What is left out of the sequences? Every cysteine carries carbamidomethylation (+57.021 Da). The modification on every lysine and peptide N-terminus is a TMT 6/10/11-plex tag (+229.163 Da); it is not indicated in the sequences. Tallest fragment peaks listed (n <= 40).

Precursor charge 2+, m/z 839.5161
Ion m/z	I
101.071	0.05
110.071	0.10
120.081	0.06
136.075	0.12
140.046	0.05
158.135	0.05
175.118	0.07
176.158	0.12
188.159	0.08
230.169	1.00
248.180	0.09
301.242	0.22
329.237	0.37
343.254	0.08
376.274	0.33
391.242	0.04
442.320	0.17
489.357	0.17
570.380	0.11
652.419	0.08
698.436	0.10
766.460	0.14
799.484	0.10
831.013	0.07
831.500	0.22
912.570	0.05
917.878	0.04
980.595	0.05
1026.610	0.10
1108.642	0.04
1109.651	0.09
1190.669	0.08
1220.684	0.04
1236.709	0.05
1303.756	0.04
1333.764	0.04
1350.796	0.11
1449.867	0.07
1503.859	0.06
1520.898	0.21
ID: VLQQTINYLK (0.99)
Formula: C72[13C]8H134N16[15N]2O20; Share of listed intensity explained: 64%; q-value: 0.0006; Protein: Importin N-terminal domain-containing protein (NEMVEDRAFT_v1g177781, A7RH01); Residues: 280-289; Organism: Nematostella vectensis; Neutral mass: 1677.018 Da; Order taken from the database: none
Peak assignments:
101.07  immonium Q
136.08  immonium Y
230.17  cleaved tag
301.24  a1
329.24  b1
376.27  y1
442.32  b2
489.36  y2
570.38  b3
652.42  y3
698.44  b4
766.46  y4
799.48  b5
912.57  b6
980.60  y6
1026.61  b7
1108.64  y7
1236.71  y8

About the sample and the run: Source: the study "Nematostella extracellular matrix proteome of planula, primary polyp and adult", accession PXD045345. Derived from Nematostella vectensis. Experimental condition: material: decellularized mesoglea (extracellular matrix). Peptides were produced with trypsin as the protease. The instrument was Q Exactive.